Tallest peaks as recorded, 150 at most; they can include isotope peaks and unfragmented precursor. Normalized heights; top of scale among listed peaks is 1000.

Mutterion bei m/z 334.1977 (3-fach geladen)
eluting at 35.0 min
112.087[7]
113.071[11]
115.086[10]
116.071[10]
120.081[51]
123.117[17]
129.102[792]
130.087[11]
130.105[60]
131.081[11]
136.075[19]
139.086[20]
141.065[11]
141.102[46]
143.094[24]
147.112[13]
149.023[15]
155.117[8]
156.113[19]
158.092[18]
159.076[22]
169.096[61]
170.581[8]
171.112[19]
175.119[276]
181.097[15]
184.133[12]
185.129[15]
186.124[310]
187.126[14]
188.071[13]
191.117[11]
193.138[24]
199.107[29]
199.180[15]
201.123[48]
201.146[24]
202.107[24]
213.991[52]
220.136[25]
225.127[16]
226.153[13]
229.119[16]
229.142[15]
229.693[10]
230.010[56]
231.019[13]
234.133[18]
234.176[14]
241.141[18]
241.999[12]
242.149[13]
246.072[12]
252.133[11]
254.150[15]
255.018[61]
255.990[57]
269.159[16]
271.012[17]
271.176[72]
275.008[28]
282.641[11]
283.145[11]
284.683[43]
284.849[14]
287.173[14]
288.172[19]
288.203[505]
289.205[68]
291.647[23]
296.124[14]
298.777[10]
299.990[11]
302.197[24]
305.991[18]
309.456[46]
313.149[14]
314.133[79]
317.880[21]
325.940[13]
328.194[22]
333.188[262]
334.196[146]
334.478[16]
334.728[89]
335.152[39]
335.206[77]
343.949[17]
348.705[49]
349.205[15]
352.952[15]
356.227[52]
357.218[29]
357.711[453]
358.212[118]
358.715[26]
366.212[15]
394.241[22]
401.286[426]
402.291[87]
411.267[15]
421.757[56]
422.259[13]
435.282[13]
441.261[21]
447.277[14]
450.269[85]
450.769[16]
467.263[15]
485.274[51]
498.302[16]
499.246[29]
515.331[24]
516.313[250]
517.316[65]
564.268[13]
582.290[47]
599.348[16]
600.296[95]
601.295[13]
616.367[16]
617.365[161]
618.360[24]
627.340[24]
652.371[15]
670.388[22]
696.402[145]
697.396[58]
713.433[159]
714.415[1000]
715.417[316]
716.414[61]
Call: TGKPTN(+0.98)LLR (99%)
Mods: deamidation on N6
Formula: C43H77N13O14
Precursor error: -0.0 ppm
From protein: A-kinase anchor protein 9 (AKAP9, Q99996)
Location: 127-135
Residues the ladder does not order: none
Ion assignments: 112.087 = imm(R-NH3), 131.081 = a2, 141.065 = b2-H2O, 158.092 = y1-NH3, 159.076 = b2, 171.112 = internal PT-CO, 175.119 = y1, 181.097 = internal PT-H2O, 186.124 = internal GK, 187.126 = internal GK M+1, 199.107 = internal PT, 201.123 = internal N(+0.98)L-CO, 201.146 = y3 2+, 226.153 = internal KP, 229.119 = internal N(+0.98)L, 234.133 = b5-H2O 2+, 269.159 = b3-H2O, 271.176 = y2-NH3, 287.173 = b3, 288.203 = y2, 289.205 = y2 M+1, 291.647 = b6-H2O 2+, 296.124 = internal PTN(+0.98)-H2O, 314.133 = internal PTN(+0.98), 328.194 = parent-H2O 3+, 334.196 = parent 3+, 348.705 = y6-H2O 2+, 349.205 = y6-H2O 2+ M+1, 357.711 = y6 2+, 358.212 = y6 2+ M+1, 358.715 = y6 2+ M+2, 366.212 = b4-H2O, 401.286 = y3, 402.291 = y3 M+1, 421.757 = y7 2+, 422.259 = y7 2+ M+1, 441.261 = y8-H2O 2+, 450.269 = y8 2+, 450.769 = y8 2+ M+1, 467.263 = b5-H2O, 485.274 = b5, 498.302 = y4-H2O, 516.313 = y4, 517.316 = y4 M+1, 582.290 = b6-H2O, 599.348 = y5-H2O, 600.296 = b6, 601.295 = b6 M+1, 617.365 = y5, 696.402 = y6-H2O, 714.415 = y6, 715.417 = y6 M+1, 716.414 = y6 M+2

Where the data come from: Material from Homo sapiens was analysed. Digest: trypsin. Fragmentation by HCD.